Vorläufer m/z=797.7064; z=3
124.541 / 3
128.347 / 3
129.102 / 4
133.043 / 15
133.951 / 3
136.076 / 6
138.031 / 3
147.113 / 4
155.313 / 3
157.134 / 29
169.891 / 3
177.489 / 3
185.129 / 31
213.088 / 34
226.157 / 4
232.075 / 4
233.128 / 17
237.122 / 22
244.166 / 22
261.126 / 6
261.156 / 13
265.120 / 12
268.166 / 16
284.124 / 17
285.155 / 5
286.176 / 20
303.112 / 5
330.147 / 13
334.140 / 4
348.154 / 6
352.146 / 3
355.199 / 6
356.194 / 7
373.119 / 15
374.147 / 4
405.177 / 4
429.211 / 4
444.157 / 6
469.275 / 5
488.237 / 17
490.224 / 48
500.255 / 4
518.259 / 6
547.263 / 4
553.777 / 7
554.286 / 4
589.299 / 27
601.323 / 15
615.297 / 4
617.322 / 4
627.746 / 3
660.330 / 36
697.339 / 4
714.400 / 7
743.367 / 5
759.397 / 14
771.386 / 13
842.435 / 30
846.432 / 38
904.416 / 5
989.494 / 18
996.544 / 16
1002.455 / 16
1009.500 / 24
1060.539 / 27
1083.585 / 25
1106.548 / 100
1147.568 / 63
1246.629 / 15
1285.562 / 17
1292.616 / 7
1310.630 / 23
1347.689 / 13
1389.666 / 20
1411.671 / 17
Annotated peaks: {"147.113": "y1", "261.156": "y2", "490.224": "y5", "589.299": "y6", "660.330": "y7", "759.397": "y8", "846.432": "y9", "1009.500": "y10", "1106.548": "y11", "553.777": "y11++", "1292.616": "y13", "1389.666": "y14", "285.155": "b3", "356.194": "b4", "469.275": "b5", "771.386": "b8", "842.435": "b9", "1002.455": "b10", "1285.562": "b13", "129.102": "a2", "157.134": "internal AL-CO", "185.129": "internal AL", "213.088": "internal PD", "232.075": "internal C[Carbamidomethyl]A", "233.128": "internal PY-CO", "261.126": "internal PY", "284.124": "internal PDA", "303.112": "internal C[Carbamidomethyl]AA", "330.147": "internal PYS-H2O", "348.154": "internal PYS", "373.119": "internal C[Carbamidomethyl]PD", "374.147": "internal C[Carbamidomethyl]AAA", "444.157": "internal AC[Carbamidomethyl]PD", "518.259": "internal PYSVA", "133.043": "immonium C(cam)", "136.076": "immonium Y"}
Candidates, best first:
1) VGQALC[Carbamidomethyl]AAAC[Carbamidomethyl]PDAPYSVAVGGDNK (confidence 99%)
PTMs: carbamidomethylation on C6 and carbamidomethylation on C10
Molecular formula: C100H159N29O35S2
Calculated monoisotopic mass: 2390.0995 Da
Precursor error: -0.9 ppm
Share of listed intensity explained: 60%
Bonds covered: 16 of 23
Protein match: Periodic tryptophan protein 1 homolog (LOC113492936, A0A7E5VDU5)
Protein's organism: Trichoplusia ni
Precursor neutral mass: 2390.097 Da
Residues whose order the peaks leave open: V1-Q3, C6-A8, D12-A13, G20-D22

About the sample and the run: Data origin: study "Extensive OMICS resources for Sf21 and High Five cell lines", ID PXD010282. Organisms in this study: Spodoptera frugiperda and Trichoplusia ni. Sample details: strain: High Five; material: cells; extract: tryptic peptides, high pH reversed-phase prefractionated; method: MaxQuant Andromeda peak list, HCD FTMS. The proteins underwent trypsin digestion. Note that fragments of known charge are reported as if singly charged.